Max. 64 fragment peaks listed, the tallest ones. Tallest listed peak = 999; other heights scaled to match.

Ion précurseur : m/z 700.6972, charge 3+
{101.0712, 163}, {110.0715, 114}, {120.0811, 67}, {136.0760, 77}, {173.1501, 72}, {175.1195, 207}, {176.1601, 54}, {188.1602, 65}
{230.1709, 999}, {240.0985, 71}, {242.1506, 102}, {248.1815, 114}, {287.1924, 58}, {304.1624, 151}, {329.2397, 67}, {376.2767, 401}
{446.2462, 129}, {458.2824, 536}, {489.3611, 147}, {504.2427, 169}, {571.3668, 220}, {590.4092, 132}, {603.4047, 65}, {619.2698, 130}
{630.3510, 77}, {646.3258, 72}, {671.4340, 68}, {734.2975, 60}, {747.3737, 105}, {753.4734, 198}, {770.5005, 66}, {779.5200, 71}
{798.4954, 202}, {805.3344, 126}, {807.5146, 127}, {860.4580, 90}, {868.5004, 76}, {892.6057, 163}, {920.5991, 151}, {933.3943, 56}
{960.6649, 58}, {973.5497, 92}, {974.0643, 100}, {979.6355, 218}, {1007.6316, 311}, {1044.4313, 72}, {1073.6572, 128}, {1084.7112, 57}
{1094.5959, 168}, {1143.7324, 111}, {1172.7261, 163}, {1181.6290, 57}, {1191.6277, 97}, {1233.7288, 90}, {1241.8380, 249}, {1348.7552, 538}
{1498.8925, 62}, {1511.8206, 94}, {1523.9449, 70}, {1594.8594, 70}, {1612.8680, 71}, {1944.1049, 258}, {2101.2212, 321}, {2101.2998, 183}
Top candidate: [TMT6plex]-K[Succinyl]IQVLQQQADDAEER
ID confidence: 0.90
Modifications: a TMT 6/10/11-plex tag on the N-terminus and succinylation on K1
Elemental formula: C85[13C]4H147N24[15N]O33
Theoretical neutral mass: 2099.0698 Da
Cleavages seen: 10 of 14
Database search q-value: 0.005
Precursor neutral mass: 2099.070 Da
Order not fixed by the main ion series: Q3-V4, L5-Q7, A12-E13
Labelled peaks: 175.12 = y1, 304.16 = y2, 504.24 = y4, 619.27 = y5, 734.30 = y6, 805.33 = y7, 933.39 = y8, 458.28 = b1, 571.37 = b2, 798.50 = b4, 1044.43 = y9-NH3, 671.43 = a3, 770.50 = a4, 101.07 = imm Q, 230.17 = whole tag

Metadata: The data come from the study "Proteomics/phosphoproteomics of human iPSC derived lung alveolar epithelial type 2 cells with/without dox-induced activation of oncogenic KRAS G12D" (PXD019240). The sample originates from Homo sapiens. The sample: strain: iPSC line with NKX2-1 GFP and SFTPC tdTomato reporters; material: iPSC-derived alveolar epithelial type 2 cells; genotype: doxycycline-inducible KRAS G12D in AAVS1; extract: whole proteome; tmt mix: doxycycline vs vehicle. The proteins were cleaved with trypsin. The instrument used was Q Exactive HF-X. The software merged each recognised isotope cluster into one peak at charge 1.